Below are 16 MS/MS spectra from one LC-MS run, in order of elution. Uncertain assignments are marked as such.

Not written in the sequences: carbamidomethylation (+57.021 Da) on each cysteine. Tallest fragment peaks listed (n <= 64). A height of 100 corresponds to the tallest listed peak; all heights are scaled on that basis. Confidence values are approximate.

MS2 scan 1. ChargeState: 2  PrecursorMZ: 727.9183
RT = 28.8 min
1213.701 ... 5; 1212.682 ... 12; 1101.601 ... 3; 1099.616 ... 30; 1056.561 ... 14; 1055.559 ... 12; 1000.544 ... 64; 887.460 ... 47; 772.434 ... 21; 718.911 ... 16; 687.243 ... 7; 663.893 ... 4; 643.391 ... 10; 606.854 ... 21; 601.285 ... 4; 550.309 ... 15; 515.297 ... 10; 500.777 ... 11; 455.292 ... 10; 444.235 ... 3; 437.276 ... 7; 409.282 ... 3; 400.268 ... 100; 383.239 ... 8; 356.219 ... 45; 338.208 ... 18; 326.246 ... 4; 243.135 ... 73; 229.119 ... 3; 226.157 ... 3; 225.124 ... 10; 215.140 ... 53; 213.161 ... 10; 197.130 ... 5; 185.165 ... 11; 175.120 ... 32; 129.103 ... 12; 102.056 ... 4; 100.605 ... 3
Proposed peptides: {"ELLVLDEKDPKR": 0.99}
Formula: C64H111N17O21
Intensity explained: 92%
Protein: Small ribosomal subunit protein uS4 (rps9, P14132)
Taxon: Dictyostelium discoideum
Measured neutral mass: 1453.822 Da
Peak labels: 102.06 = a1, 175.12 = y1, 185.17 = int LV-CO, 213.16 = int LV, 215.14 = a2, 225.12 = b2-H2O, 226.16 = int PK, 229.12 = int LD, 243.14 = b2, 326.25 = int LLV, 338.21 = b3-H2O, 356.22 = b3, 383.24 = y3-NH3, 400.27 = y3, 437.28 = b4-H2O, 444.24 = y7++, 455.29 = b4, 500.78 = y8++, 515.30 = y4, 550.31 = y9++, 606.85 = y10++, 643.39 = y5, 718.91 = p-H2O++, 772.43 = y6, 887.46 = y7, 1000.54 = y8, 1055.56 = b9, 1056.56 = b9 iso1, 1099.62 = y9

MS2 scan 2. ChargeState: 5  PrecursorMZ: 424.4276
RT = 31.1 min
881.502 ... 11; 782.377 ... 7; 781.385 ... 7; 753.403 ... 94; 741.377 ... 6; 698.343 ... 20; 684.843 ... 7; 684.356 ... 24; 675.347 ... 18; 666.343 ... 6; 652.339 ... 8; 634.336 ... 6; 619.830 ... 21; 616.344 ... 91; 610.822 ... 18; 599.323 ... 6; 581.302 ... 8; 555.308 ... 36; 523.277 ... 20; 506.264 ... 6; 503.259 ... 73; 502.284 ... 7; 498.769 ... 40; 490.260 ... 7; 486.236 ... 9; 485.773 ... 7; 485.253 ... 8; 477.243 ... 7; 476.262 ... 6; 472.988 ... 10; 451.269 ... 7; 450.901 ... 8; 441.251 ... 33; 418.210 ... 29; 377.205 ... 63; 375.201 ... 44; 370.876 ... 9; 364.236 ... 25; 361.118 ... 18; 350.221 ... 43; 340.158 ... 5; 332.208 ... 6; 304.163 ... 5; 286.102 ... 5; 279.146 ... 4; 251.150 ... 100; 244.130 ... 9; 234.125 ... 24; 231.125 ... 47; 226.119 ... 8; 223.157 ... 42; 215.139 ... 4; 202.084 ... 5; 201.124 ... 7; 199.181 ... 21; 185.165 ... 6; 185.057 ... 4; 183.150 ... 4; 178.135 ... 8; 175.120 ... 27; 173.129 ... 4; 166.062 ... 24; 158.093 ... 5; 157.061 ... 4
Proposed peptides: {"VIHISSNEELDKHLQAER": 0.99}
Formula: C90H148N28O31
Intensity explained: 71%
Protein: Thioredoxin-2 (trxB, P29446)
Taxon: Dictyostelium discoideum
Measured neutral mass: 2117.102 Da
Peak labels: 158.09 = y1-NH3, 173.13 = int IS-CO, 175.12 = y1, 185.17 = a2, 201.12 = int IS, 202.08 = int SN, 223.16 = int IH-CO, 244.13 = int DK, 251.15 = int IH, 304.16 = y2, 332.21 = b3-H2O, 350.22 = b3, 364.24 = int IHI, 375.20 = y3, 377.21 = y6++, 441.25 = y7++, 451.27 = int IHIS, 485.25 = y4-H2O, 486.24 = y4-NH3, 490.26 = y8-NH3++, 498.77 = y8++, 503.26 = y4, 555.31 = y9++, 599.32 = y5-NH3, 610.82 = y10-H2O++, 616.34 = y5, 619.83 = y10++, 675.35 = y11-H2O++, 684.36 = y11++, 741.38 = y12++, 753.40 = y6, 881.50 = y7

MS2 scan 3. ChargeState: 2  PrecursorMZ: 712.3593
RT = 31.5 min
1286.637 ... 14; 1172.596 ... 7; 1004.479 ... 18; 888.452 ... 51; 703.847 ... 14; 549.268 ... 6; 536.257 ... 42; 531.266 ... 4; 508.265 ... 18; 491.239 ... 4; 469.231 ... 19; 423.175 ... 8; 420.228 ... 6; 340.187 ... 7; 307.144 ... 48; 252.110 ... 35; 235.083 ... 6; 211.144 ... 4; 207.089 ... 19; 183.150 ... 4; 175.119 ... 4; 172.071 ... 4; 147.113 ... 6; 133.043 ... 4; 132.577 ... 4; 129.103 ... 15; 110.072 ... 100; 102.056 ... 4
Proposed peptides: {"HNGNIPLEEICK": 0.99}
Formula: C60H98N18O20S
Intensity explained: 93%
Protein: Large ribosomal subunit protein uL11 (rpl12, Q54J50)
Taxon: Dictyostelium discoideum
Measured neutral mass: 1422.704 Da
Peak labels: 102.06 = immonium E, 110.07 = immonium H, 129.10 = y1-H2O, 133.04 = immonium C(cam), 147.11 = y1, 172.07 = int NG, 183.15 = int IP-CO, 211.14 = int IP, 235.08 = b2-NH3, 252.11 = b2, 307.14 = y2, 340.19 = int PLE, 420.23 = y3, 423.18 = b4, 469.23 = int PLEE, 508.27 = a5, 531.27 = y4-H2O, 536.26 = b5, 549.27 = y4, 703.85 = p-NH3++, 888.45 = y7, 1004.48 = b9, 1172.60 = y10, 1286.64 = y11

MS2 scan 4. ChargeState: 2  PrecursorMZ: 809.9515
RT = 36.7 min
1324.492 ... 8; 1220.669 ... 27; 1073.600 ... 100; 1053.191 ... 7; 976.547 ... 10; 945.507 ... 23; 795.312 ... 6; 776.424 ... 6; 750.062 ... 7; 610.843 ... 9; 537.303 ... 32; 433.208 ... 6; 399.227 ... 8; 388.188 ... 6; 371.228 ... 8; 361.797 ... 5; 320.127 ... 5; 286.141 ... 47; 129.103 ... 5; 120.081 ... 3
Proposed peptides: {"GDLLFPSIESEKRK": 0.90}
Formula: C72H119N19O23
Intensity explained: 78%
Protein: Small ribosomal subunit protein eS27 (rps27, Q8T1V4)
Taxon: Dictyostelium discoideum
Measured neutral mass: 1617.888 Da
Peak labels: 120.08 = immonium F, 129.10 = y1-H2O, 286.14 = b3, 371.23 = a4, 399.23 = b4, 537.30 = y9++, 610.84 = y10++, 776.42 = y6, 976.55 = y8, 1073.60 = y9, 1220.67 = y10

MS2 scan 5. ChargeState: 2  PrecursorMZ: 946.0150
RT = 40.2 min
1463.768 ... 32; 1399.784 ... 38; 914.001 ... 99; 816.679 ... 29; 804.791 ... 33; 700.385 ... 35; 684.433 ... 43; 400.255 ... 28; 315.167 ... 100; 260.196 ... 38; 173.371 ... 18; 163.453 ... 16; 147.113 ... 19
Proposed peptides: {"ASVGISNM(ox)GVM(ox)KPDLVIK": 0.90}
Formula: C81H143N21O26S2
Intensity explained: 44%
Protein: V-type proton ATPase proteolipid subunit (vatP, P54642)
Taxon: Dictyostelium discoideum
Measured neutral mass: 1890.015 Da
Peak labels: 147.11 = y1, 260.20 = y2, 315.17 = b4, 684.43 = y6, 1463.77 = y13

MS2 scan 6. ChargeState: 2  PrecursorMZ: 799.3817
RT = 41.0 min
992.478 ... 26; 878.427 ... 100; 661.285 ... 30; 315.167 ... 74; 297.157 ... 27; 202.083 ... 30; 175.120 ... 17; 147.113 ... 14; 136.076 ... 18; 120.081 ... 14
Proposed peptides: {"NSIAGYNPGYDIDAK": 0.90}
Formula: C70H104N18O25
Intensity explained: 91%
Protein: Uncharacterized protein (DDB_G0268360, Q55G38)
Taxon: Dictyostelium discoideum
Measured neutral mass: 1596.749 Da
Peak labels: 136.08 = immonium Y, 147.11 = y1, 202.08 = b2, 297.16 = b3-H2O, 315.17 = b3, 661.29 = int PGYDID, 878.43 = y8, 992.48 = y9

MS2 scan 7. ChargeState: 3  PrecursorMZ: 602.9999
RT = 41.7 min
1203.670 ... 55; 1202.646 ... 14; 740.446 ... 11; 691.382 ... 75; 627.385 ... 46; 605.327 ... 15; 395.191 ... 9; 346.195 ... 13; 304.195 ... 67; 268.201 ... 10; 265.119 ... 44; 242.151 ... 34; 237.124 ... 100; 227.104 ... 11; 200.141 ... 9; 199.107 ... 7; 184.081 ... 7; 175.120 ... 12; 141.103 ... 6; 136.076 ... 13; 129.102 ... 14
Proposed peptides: {"TYLQVPESVVPATM(ox)KK": 0.60, "other": 0.40}
Measured neutral mass: 1805.978 Da
Peak labels: 129.10 = y1-H2O, 136.08 = immonium Y, 199.11 = int PE-CO, 227.10 = int PE, 237.12 = a2, 242.15 = int LQ, 265.12 = b2, 346.20 = y6++, 605.33 = b5, 627.39 = y6-CH4SO, 691.38 = y6, 1202.65 = y11

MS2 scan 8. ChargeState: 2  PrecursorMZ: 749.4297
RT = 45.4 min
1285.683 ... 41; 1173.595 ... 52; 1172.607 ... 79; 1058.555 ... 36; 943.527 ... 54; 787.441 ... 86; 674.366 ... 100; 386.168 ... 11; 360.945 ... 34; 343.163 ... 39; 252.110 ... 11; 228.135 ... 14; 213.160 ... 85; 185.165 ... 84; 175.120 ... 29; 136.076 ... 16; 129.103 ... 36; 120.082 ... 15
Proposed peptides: {"LVINDGVLGQQSVR": 0.99}
Formula: C64H112N20O21
Intensity explained: 80%
Protein: HIT domain-containing protein (DDB_G0289439, Q54HJ0)
Taxon: Dictyostelium discoideum
Measured neutral mass: 1496.845 Da
Peak labels: 175.12 = y1, 185.17 = a2, 213.16 = b2, 228.14 = int IN, 343.16 = int IND, 386.17 = int NDGV, 674.37 = y6, 787.44 = y7, 943.53 = y9, 1058.56 = y10, 1172.61 = y11, 1285.68 = y12

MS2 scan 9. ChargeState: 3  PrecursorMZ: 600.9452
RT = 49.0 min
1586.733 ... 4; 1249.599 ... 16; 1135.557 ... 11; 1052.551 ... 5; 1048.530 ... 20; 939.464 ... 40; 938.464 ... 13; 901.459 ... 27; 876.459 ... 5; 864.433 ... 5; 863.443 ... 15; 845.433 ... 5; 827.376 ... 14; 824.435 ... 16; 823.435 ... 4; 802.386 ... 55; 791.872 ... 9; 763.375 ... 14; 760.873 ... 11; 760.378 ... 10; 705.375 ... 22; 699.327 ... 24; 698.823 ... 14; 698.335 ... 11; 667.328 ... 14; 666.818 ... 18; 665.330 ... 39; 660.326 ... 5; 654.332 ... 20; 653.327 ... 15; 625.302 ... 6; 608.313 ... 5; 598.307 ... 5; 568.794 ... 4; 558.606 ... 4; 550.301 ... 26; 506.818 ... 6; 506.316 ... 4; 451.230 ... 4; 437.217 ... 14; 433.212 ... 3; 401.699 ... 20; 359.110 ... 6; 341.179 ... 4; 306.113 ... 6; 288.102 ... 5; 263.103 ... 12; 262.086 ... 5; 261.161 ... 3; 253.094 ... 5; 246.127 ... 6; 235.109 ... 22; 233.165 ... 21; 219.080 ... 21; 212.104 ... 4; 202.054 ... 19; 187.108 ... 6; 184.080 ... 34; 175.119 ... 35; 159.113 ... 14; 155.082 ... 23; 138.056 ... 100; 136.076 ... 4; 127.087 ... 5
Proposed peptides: {"AM(ox)SVM(ox)NSFVHDIFDR": 0.99}
Formula: C77H117N21O25S2
Intensity explained: 39%
Protein: Histone H2B.v3 (H2Bv3, Q54LP8)
Taxon: Dictyostelium discoideum
Measured neutral mass: 1799.814 Da
Peak labels: 155.08 = b2-CH4SO, 175.12 = y1, 219.08 = b2, 288.10 = b3-H2O, 306.11 = b3, 401.70 = y6++, 437.22 = y3, 451.23 = y7++, 550.30 = y4, 625.30 = y10++, 665.33 = y5, 666.82 = y11-CH4SO++, 698.82 = y11++, 791.87 = y13++, 802.39 = y6, 901.46 = y7, 1048.53 = y8, 1135.56 = y9, 1249.60 = y10
Likely co-fragmented peptide: FLDGIYVSER (2+, m/z 599.81): 261.16 = b2, 433.21 = b4, 653.33 = y5, 823.44 = y7, 938.46 = y8

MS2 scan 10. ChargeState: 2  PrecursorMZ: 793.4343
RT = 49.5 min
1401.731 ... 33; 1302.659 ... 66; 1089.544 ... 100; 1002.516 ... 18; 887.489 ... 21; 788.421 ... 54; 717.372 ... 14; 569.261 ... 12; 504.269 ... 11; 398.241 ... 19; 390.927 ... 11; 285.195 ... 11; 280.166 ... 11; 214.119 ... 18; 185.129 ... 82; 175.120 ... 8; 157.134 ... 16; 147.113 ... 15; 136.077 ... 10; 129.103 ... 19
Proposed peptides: {"LAVGGVSDVANVDLEK": 0.99}
Formula: C68H116N18O25
Intensity explained: 89%
Protein: HIT domain-containing protein (DDB_G0289439, Q54HJ0)
Taxon: Dictyostelium discoideum
Measured neutral mass: 1584.854 Da
Peak labels: 129.10 = y1-H2O, 147.11 = y1, 157.13 = a2, 185.13 = b2, 214.12 = int NV, 398.24 = b5, 504.27 = y4, 717.37 = y6, 788.42 = y7, 887.49 = y8, 1002.52 = y9, 1089.54 = y10, 1302.66 = y13, 1401.73 = y14

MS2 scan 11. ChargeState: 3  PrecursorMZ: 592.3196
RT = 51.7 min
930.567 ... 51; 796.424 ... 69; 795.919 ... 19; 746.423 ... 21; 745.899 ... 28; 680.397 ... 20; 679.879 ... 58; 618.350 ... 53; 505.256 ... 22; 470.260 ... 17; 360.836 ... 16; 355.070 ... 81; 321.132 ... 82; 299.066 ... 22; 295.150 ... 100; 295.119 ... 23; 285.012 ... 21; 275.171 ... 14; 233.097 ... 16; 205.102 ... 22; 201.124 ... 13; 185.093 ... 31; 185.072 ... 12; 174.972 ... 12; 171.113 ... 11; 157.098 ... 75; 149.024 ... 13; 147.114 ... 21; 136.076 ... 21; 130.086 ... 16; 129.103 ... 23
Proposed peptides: {"SPTMADIEALKTEIGAK": 0.90}
Formula: C76H131N19O27S
Intensity explained: 37%
Protein: Myosin, essential light chain (mlcE, P09402)
Taxon: Dictyostelium discoideum
Measured neutral mass: 1773.937 Da
Peak labels: 129.10 = y1-H2O, 130.09 = y1-NH3, 147.11 = y1, 157.10 = a2, 185.09 = b2, 201.12 = y2-NH3, 275.17 = y3, 618.35 = y6, 679.88 = y13++, 795.92 = y15++, 930.57 = y9

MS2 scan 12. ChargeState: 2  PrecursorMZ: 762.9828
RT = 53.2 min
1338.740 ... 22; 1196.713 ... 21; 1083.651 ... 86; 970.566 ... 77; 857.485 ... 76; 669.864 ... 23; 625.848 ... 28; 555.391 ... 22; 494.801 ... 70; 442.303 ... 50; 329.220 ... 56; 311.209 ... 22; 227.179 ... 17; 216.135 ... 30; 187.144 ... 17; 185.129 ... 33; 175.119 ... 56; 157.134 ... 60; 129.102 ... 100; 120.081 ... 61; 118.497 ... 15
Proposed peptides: {"SKLILLASNLPSIR": 0.90}
Formula: C69H125N19O19
Intensity explained: 63%
Protein: Large ribosomal subunit protein eL30 (rpl30, Q55BS9)
Taxon: Dictyostelium discoideum
Measured neutral mass: 1523.951 Da
Peak labels: 157.13 = int LA-CO, 175.12 = y1, 185.13 = int LA, 216.14 = b2, 311.21 = b3-H2O, 329.22 = b3, 442.30 = b4, 555.39 = b5, 857.49 = y8, 970.57 = y9, 1083.65 = y10, 1196.71 = y11

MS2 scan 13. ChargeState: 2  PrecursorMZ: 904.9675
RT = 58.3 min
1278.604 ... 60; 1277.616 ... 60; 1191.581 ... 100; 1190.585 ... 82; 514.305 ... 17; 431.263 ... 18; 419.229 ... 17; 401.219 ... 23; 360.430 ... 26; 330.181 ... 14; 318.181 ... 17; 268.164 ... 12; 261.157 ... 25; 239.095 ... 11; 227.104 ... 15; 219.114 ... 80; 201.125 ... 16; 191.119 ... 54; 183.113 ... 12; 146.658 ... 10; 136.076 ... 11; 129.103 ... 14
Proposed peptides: {"AFVTLSPEFEAADVANK": 0.90}
Formula: C82H125N19O27
Intensity explained: 79%
Protein: Large ribosomal subunit protein uL23 (rpl23a, Q54BQ3)
Taxon: Dictyostelium discoideum
Measured neutral mass: 1807.920 Da
Peak labels: 129.10 = y1-H2O, 183.11 = int VT-H2O, 191.12 = a2, 201.13 = int VT, 219.11 = b2, 227.10 = int PE, 261.16 = y2, 318.18 = b3, 401.22 = b4-H2O, 419.23 = b4, 431.26 = y4, 514.31 = b5-H2O, 1190.59 = y11, 1191.58 = y11 iso1, 1277.62 = y12

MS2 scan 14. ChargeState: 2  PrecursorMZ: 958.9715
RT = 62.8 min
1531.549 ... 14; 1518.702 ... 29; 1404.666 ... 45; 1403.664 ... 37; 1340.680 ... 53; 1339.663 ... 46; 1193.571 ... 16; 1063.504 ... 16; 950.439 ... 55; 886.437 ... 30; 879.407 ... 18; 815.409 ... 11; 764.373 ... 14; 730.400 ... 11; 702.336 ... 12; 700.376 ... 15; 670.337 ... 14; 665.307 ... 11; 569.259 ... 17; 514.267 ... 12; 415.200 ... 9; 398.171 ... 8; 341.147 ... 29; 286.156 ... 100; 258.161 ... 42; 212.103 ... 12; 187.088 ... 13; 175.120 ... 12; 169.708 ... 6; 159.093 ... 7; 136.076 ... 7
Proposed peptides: {"VWIDPNEIADVAM(ox)ANSR": 0.99}
Formula: C82H129N23O28S
Intensity explained: 78%
Protein: Large ribosomal subunit protein eL19 (rpl19, P14329)
Taxon: Dictyostelium discoideum
Measured neutral mass: 1915.928 Da
Peak labels: 159.09 = immonium W, 175.12 = y1, 212.10 = int PN, 258.16 = a2, 286.16 = b2, 341.15 = int PNE, 415.20 = int WID, 514.27 = b4, 665.31 = y6, 670.34 = y13-CH4SO++, 700.38 = y7-CH4SO, 702.34 = y13++, 764.37 = y7, 815.41 = y8-CH4SO, 879.41 = y8, 886.44 = y9-CH4SO, 950.44 = y9, 1339.66 = y13-CH4SO, 1403.66 = y13, 1404.67 = y13 iso1, 1518.70 = y14

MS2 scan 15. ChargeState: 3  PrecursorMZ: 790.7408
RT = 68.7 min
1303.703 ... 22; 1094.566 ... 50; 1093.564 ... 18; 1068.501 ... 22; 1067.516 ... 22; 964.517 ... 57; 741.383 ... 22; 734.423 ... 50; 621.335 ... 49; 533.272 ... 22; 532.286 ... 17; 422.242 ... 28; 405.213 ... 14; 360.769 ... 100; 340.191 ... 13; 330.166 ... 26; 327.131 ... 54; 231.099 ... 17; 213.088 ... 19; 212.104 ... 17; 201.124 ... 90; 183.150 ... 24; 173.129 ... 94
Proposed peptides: {"SILTDPNPDNPLETEIAQQFK": 0.90}
Formula: C104H164N26O37
Intensity explained: 75%
Protein: Ubiquitin conjugating enzyme E2 B (ubcB, Q94490)
Taxon: Dictyostelium discoideum
Measured neutral mass: 2369.201 Da
Peak labels: 173.13 = a2, 201.12 = b2, 212.10 = int PN, 213.09 = int DP, 231.10 = int ET, 327.13 = int DPN, 330.17 = int LTD, 340.19 = int PLE, 405.21 = y3-NH3, 422.24 = y3, 533.27 = y4-NH3, 621.34 = y5, 734.42 = y6, 741.38 = b7, 964.52 = y8, 1067.52 = b10, 1093.56 = y9, 1303.70 = y11

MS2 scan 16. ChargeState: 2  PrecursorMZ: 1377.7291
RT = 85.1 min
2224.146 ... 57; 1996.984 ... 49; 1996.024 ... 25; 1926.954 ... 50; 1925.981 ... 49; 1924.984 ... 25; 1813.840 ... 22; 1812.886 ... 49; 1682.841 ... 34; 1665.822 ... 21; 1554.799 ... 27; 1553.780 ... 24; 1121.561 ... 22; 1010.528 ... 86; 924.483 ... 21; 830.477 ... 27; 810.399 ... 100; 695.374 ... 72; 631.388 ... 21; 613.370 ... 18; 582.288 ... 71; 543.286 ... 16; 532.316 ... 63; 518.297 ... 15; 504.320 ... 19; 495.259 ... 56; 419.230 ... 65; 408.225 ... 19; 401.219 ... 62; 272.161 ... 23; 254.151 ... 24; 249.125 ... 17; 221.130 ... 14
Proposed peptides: {"GITFIVQALEENSTLQSIDLSSNFK": 0.99}
Formula: C122H196N30O42
Intensity explained: 76%
Protein: Leucine-rich repeat-containing protein (DDB_G0293920, Q54B43)
Taxon: Dictyostelium discoideum
Measured neutral mass: 2753.444 Da
Peak labels: 221.13 = int TF-CO, 249.13 = int TF, 254.15 = b3-H2O, 272.16 = b3, 401.22 = b4-H2O, 408.23 = y3, 419.23 = b4, 495.26 = y4, 504.32 = a5, 532.32 = b5, 582.29 = y5, 613.37 = b6-H2O, 631.39 = b6, 695.37 = y6, 810.40 = y7, 830.48 = b8, 1010.53 = y9, 1121.56 = y10-NH3, 1553.78 = y14, 1665.82 = y15-NH3, 1682.84 = y15, 1924.98 = y17, 1925.98 = y17 iso1, 1996.02 = y18

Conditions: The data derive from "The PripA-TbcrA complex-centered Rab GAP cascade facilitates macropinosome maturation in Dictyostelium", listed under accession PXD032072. Origin (species): Dictyostelium discoideum. The digesting enzyme was trypsin. Data were collected with HCD fragmentation on Q Exactive.